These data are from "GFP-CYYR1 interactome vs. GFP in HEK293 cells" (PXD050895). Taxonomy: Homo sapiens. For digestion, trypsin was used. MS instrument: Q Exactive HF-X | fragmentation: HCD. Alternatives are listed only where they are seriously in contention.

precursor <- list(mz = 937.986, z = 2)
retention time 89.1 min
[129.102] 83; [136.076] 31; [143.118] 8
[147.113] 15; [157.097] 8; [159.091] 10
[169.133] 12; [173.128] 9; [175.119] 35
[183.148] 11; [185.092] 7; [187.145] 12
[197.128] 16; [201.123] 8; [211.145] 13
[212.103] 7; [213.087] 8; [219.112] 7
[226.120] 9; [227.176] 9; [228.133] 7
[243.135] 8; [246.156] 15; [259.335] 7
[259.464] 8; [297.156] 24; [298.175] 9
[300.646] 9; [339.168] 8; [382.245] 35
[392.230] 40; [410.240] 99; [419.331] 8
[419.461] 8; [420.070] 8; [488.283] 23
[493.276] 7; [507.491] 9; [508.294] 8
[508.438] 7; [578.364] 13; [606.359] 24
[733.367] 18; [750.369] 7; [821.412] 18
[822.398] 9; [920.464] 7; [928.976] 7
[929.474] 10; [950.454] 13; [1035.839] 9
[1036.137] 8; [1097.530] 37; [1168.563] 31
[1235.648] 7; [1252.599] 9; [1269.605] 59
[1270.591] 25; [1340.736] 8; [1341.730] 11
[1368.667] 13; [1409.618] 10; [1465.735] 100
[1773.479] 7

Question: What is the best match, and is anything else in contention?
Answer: (pyro)-QGKLPVTAFEAFDLEAR
Conf.: near certain
Alternative assignments: none

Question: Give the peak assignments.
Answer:
y1	175.12
y2	246.16
y4	488.28
y6	750.37
y7	821.41
y8	950.45
y9	1097.53
y10	1168.56
y11	1269.61
y12	1368.67
y13	1465.74
y13++	733.37
b3	297.16
b4	410.24
b6	606.36
y11-NH3	1252.60
b4-H2O	392.23
a4	382.25
a6	578.36
prec-H2O++	928.98
prec-NH3++	929.47
int PV-CO	169.13
int VT-CO	173.13
int LP-CO	183.15
int PV	197.13
int VT	201.12
int LP	211.15
int AF	219.11
int LE	243.14
int PVT	298.18

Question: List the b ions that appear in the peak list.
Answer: b3, b4 and b6.

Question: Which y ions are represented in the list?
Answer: y1, y2, y4, y6, y7, y8, y9, y10, y11, y12 and y13.

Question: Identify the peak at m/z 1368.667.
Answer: Ion: y12. m/z: 1368.667. Corresponds to the last 12 residues (VTAFEAFDLEAR), charge 1+.

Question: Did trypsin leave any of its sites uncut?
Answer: The peptide has 1, after K3.